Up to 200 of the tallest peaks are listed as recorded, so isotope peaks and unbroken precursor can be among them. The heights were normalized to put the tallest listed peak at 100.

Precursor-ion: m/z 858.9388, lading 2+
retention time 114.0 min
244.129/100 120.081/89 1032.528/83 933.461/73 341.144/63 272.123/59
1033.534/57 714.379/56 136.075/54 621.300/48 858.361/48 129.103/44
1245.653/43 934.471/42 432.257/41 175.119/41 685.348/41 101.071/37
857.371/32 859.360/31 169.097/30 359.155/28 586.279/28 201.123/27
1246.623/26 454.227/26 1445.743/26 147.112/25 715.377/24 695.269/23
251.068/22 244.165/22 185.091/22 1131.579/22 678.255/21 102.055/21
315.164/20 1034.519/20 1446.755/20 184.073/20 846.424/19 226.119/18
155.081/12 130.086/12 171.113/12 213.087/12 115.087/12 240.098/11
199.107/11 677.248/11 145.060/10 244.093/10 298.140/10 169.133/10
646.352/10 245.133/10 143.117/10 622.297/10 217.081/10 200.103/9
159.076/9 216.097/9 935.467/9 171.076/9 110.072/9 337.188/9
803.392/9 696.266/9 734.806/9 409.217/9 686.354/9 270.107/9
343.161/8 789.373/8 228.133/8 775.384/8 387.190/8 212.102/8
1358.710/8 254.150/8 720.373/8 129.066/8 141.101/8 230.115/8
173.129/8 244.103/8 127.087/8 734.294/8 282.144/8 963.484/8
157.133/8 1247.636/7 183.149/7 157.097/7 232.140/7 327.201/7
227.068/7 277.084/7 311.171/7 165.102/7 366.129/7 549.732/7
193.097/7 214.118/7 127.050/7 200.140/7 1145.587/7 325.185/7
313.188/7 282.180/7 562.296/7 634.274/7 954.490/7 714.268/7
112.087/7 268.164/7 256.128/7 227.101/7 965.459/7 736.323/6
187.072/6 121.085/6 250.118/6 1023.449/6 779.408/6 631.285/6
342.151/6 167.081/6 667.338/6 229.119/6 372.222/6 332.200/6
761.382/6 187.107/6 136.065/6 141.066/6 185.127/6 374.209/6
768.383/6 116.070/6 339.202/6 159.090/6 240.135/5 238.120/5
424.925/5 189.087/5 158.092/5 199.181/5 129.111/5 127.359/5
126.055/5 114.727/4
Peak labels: 175.119 [y1] | 232.140 [y2] | 432.257 [y4] | 646.352 [y6] | 775.384 [y7] | 846.424 [y8] | 933.461 [y9] | 1032.528 [y10] | 1131.579 [y11] | 1245.653 [y12] | 1358.710 [y13] | 1445.743 [y14] | 272.123 [b2] | 359.155 [b3] | 586.279 [b5] | 685.348 [b6] | 158.092 [y1-NH3] | 714.379 [y14-H2O²⁺] | 341.144 [b3-H2O] | 454.227 [b4-H2O] | 667.338 [b6-H2O] | 145.060 [a1] | 244.129 [a2] | 129.103 [int(VG-CO)] | 141.066 [int(SA-H2O)] | 157.097 [int(VG)] | 159.076 [int(SA)] | 169.097 [int(VS-H2O)] | 173.129 [int(SL-CO)] | 187.107 [int(VS)] | 189.087 [int(DT-CO)] | 200.140 [int(LN-CO)] | 201.123 [int(SL)] | 214.118 [int(NV)] | 217.081 [int(DT)] | 228.133 [int(LN)] | 229.119 [int(EV)] | 313.188 [int(NVV)] | 315.164 [int(SLN)] | 327.201 [int(LNV)] | 102.055 [immonium E] | 112.087 [immonium R-NH3] | 245.133 [a2 iso1] | 342.151 [b3-H2O iso1] | 686.354 [b6 iso1] | 934.471 [y9 iso1] | 935.467 [y9 iso2] | 1033.534 [y10 iso1] | 1446.755 [y14 iso1]
Interpretation: [Carbamidomethyl]-DVSLNVVSAEVDTVGR
Estimated confidence: 70%
Competing matches: none of these (prob. 30%)
Precursor neutral mass: 1715.863 Da

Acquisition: The sample originates from Chlorella vulgaris. Experimental condition: material: whole cells; treatment: spark discharge; extract: pellet; time: directly processed. Protease used: trypsin. Fragmentation: HCD; instrument: Q Exactive.